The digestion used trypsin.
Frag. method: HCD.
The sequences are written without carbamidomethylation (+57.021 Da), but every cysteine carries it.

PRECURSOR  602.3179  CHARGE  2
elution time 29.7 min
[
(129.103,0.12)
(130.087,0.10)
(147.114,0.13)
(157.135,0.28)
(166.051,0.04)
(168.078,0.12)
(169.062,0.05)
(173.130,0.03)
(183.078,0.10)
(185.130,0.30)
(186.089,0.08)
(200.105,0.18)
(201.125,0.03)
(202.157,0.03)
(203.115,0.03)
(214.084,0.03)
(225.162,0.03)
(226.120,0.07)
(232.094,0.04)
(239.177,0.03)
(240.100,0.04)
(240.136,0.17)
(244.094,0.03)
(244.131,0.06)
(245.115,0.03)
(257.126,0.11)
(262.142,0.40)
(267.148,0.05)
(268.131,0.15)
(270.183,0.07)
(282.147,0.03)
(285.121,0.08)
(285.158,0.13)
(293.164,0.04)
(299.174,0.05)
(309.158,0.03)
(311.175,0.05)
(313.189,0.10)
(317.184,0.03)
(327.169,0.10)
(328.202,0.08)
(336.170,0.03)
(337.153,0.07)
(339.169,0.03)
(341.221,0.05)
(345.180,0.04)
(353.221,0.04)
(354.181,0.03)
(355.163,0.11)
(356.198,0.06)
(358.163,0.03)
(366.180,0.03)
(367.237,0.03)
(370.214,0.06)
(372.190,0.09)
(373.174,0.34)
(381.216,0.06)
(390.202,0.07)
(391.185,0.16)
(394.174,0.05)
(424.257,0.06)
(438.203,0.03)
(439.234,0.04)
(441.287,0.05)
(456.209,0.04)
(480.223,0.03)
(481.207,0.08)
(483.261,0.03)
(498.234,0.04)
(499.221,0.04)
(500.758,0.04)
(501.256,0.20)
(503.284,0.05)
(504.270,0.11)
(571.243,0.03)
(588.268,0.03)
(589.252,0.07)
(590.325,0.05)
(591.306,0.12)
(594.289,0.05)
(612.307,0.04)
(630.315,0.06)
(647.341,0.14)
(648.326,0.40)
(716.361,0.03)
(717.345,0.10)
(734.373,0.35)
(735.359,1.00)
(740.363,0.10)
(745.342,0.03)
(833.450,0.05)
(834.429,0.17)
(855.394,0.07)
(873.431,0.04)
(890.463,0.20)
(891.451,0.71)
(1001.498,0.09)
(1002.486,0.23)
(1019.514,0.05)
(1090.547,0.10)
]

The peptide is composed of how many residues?
Residues: 12.

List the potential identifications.
IAQGVSGSIQ(deam)DK - 99%

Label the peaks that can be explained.
129.103 → y1-H2O
130.087 → y1-NH3
147.114 → y1
157.135 → a2
173.130 → internal SI-CO
185.130 → b2
186.089 → internal QG
200.105 → internal AQ
201.125 → internal SI
214.084 → internal SGS-H2O
232.094 → internal SGS
244.131 → y2-H2O
245.115 → y2-NH3
257.126 → internal AQG
262.142 → y2
285.158 → internal QGV
313.189 → b3
345.180 → internal SGSI
356.198 → internal AQGV
358.163 → internal IQ(deam)D
370.214 → b4
372.190 → internal QGVS
373.174 → y3-H2O
391.185 → y3
501.256 → y10-H2O^2
504.270 → y4
591.306 → y5
630.315 → y6-H2O
648.326 → y6
717.345 → y7-H2O
735.359 → y7
834.429 → y8
873.431 → y9-H2O
891.451 → y9
1001.498 → y10-H2O
1002.486 → y10-NH3
1019.514 → y10
1090.547 → y11

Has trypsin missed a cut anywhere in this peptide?
It has none.